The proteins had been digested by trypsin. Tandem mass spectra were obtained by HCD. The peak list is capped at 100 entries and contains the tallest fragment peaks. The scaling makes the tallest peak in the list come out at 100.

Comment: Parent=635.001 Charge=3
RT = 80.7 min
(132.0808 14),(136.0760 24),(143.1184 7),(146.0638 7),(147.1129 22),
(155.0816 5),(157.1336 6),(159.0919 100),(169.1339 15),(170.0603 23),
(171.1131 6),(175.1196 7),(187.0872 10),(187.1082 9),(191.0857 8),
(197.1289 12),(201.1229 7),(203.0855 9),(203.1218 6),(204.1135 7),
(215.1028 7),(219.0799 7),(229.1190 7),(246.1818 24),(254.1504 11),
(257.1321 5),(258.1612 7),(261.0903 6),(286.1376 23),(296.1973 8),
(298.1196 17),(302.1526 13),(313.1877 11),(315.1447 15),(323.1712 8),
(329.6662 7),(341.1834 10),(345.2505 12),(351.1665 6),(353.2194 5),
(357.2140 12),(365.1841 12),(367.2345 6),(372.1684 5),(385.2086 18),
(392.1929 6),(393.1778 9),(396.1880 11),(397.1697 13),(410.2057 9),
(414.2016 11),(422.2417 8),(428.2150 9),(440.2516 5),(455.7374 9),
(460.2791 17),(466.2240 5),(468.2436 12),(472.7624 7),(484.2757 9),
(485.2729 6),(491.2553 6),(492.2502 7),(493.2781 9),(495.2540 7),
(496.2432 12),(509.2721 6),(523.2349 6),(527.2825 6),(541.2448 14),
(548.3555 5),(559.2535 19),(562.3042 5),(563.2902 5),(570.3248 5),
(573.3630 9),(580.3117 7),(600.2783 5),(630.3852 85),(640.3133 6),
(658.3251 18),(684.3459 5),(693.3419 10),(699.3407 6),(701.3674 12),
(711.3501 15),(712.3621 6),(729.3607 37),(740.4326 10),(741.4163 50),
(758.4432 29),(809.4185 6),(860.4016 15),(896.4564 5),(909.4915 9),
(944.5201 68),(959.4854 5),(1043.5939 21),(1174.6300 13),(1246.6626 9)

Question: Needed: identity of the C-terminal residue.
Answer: K, lysine.

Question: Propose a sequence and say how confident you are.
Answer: MSSGPVVAMVWQGLDVVK [secure, 99%]

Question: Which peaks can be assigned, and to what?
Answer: 143.1184 [internal VA-CO]; 147.1129 [y1]; 155.0816 [internal GP]; 159.0919 [immonium W]; 169.1339 [internal PV-CO]; 171.1131 [internal VA]; 187.1082 [internal DV-CO]; 191.0857 [a2]; 197.1289 [internal PV]; 201.1229 [internal LD-CO]; 203.0855 [internal AM]; 215.1028 [internal DV]; 219.0799 [b2]; 229.1190 [internal LD]; 246.1818 [y2]; 254.1504 [internal GPV]; 296.1973 [internal PVV]; 302.1526 [internal VAM]; 315.1447 [internal WQ]; 341.1834 [internal SGPV]; 345.2505 [y3]; 353.2194 [internal GPVV]; 367.2345 [internal PVVA]; 372.1684 [internal WQG]; 385.2086 [internal GLDV]; 414.2016 [internal QGLD]; 460.2791 [y4]; 472.7624 [y8++]; 541.2448 [b6-H2O]; 559.2535 [b6]; 573.3630 [y5]; 630.3852 [y6]; 640.3133 [b7-H2O]; 658.3251 [b7]; 701.3674 [a8]; 711.3501 [b8-H2O]; 729.3607 [b8]; 740.4326 [y7-H2O]; 741.4163 [y7-NH3]; 758.4432 [y7]; 860.4016 [b9]; 944.5201 [y8]; 1043.5939 [y9]; 1174.6300 [y10]

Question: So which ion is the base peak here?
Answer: The ion immonium W gives the peak at m/z 159.0919; it corresponds to the immonium ion of tryptophan.

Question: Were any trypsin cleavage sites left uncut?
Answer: None present.